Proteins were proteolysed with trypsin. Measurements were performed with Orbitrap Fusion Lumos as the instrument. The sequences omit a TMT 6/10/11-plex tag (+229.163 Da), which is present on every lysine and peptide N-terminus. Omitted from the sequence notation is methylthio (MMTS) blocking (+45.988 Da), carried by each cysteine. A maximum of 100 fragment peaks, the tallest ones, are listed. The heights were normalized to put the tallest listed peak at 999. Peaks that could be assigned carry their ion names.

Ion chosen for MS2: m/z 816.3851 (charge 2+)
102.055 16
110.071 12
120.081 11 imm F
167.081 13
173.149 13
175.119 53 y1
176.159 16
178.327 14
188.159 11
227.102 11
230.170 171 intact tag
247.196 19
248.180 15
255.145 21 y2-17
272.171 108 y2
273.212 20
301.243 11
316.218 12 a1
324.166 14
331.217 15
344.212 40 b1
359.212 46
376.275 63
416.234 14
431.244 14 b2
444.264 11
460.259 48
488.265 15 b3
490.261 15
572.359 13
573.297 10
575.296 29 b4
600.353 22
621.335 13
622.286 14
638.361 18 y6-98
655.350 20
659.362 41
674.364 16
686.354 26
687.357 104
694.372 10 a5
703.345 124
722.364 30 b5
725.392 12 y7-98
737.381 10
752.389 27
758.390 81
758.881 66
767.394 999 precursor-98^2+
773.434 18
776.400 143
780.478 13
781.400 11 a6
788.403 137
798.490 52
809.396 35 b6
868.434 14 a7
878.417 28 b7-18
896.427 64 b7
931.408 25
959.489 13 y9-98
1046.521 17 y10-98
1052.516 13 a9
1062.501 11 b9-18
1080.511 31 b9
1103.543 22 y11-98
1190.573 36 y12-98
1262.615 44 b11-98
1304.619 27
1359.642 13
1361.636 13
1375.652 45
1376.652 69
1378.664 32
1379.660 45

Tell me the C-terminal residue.
R = arginine.

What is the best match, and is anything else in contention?
NSGSFSSPSIS[+79.9663]PR
Confidence in the match: high